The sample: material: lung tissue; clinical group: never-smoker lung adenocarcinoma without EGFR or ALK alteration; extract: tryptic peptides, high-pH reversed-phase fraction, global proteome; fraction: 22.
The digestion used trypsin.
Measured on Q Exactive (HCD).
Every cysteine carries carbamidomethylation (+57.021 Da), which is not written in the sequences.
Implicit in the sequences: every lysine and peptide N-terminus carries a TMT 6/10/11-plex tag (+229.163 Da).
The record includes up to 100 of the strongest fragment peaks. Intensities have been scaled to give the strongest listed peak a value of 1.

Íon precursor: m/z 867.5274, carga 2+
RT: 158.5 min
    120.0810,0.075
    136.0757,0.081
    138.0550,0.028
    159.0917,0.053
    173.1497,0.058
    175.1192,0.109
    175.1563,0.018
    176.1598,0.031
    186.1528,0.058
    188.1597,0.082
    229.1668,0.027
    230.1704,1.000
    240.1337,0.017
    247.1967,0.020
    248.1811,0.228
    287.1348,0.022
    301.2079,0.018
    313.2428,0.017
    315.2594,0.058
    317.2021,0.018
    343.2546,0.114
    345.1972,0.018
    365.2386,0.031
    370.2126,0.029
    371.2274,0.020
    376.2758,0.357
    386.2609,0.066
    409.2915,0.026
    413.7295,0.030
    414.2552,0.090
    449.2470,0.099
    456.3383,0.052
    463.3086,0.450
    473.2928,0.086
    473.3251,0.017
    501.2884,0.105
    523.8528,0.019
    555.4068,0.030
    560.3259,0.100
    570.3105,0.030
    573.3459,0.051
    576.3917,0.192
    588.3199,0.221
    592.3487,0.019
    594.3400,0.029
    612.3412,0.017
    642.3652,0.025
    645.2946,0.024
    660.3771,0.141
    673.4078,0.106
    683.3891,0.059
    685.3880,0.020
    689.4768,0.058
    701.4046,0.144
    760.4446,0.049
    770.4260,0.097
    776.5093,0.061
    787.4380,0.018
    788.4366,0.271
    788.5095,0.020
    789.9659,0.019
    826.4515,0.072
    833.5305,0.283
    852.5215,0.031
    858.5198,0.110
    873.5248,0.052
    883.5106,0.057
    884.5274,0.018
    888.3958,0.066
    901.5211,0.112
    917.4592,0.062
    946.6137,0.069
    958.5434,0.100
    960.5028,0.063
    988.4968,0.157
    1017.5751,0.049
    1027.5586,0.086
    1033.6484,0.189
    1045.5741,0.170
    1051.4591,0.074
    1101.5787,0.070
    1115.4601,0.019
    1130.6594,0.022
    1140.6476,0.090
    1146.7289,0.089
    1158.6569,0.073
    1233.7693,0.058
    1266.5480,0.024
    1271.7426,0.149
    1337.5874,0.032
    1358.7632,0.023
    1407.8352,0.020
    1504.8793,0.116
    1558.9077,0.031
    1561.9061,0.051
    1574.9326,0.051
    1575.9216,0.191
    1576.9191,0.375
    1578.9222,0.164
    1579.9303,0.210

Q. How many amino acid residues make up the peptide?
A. 13 amino acid residues.

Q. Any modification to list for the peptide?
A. No, there is none to report.

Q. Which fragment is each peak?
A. {"376.2758": "y1 +K", "463.3086": "y2 +S", "576.3917": "y3 +I", "689.4768": "y4 +I", "776.5093": "y5 +S", "833.5305": "y6 +G", "946.6137": "y7 +I", "1033.6484": "y8 +S", "1146.7289": "y9 +L", "1233.7693": "y10 +S", "1407.8352": "y12 +SS", "414.2552": "b2 +PS", "501.2884": "b3 +S", "588.3199": "b4 +S", "701.4046": "b5 +L", "788.4366": "b6 +S", "901.5211": "b7 +I", "958.5434": "b8 +G", "1045.5741": "b9 +S", "1158.6569": "b10 +I", "1271.7426": "b11 +I", "1358.7632": "b12 +S", "570.3105": "b4-H2O", "683.3891": "b5-H2O", "770.4260": "b6-H2O", "883.5106": "b7-H2O", "1027.5586": "b9-H2O", "1140.6476": "b10-H2O", "386.2609": "a2", "473.2928": "a3", "560.3259": "a4", "673.4078": "a5", "760.4446": "a6", "873.5248": "a7", "1017.5751": "a9", "1130.6594": "a10", "858.5198": "precursor-H2O++", "371.2274": "int. LSIG", "230.1704": "tag ion"}

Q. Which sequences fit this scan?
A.
#1 PSSSLSIGSIISK	99%

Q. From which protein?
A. Envoplakin (EVPL, Q92817), residues 1786 to 1798.

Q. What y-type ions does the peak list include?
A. y1, y2, y3, y4, y5, y6, y7, y8, y9, y10 and y12.